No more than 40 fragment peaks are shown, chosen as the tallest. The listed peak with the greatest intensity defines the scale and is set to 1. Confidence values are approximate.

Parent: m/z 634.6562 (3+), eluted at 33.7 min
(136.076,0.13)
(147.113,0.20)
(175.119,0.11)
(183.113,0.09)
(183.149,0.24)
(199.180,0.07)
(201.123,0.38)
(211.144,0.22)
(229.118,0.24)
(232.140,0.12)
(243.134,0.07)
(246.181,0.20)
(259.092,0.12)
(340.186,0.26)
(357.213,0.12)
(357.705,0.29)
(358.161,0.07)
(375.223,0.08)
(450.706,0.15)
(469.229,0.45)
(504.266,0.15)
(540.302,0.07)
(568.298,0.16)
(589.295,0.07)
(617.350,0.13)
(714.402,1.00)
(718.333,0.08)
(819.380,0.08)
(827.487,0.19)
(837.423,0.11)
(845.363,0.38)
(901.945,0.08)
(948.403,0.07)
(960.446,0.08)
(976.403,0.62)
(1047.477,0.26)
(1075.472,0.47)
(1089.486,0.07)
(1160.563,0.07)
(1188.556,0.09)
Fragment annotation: 147.113 y1, 183.149 internal LP-28, 201.123 a2, 211.144 internal LP, 229.118 b2, 243.134 internal LE, 246.181 y2, 259.092 internal EE, 340.186 internal PLE, 357.213 y3-18, 357.705 y6^2+, 358.161 b3, 375.223 y3, 469.229 internal PLEE, 504.266 y4, 568.298 internal PLEEV, 617.350 y5, 714.402 y6, 827.487 y7, 837.423 y14^2+, 845.363 b7, 901.945 y15^2+, 948.403 a8, 976.403 b8, 1047.477 a9, 1075.472 b9, 1160.563 a10, 1188.556 b10
Candidates:
1. VEESRDEMVLPLEEVK | confident, 99%
Mods: none
Calculated monoisotopic mass: 1900.9452 Da
Error: +0.8 ppm
Intensity explained: 86%
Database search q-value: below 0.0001
Protein: Periplasmic chaperone PpiD (VSAL_I0823, B6EHK8)
Taxon: Aliivibrio salmonicida
Precursor neutral mass: 1900.947 Da
Residues the ladder does not order: S4-E7

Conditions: The sample was sourced from Aliivibrio salmonicida LFI1238. Experimental condition: strain: LFI1238; medium: minimal medium with 1% beta-chitin as sole carbon source; time: mid-exponential phase. The sample was digested using trypsin. Fragmentation by HCD; spectra measured on Q Exactive.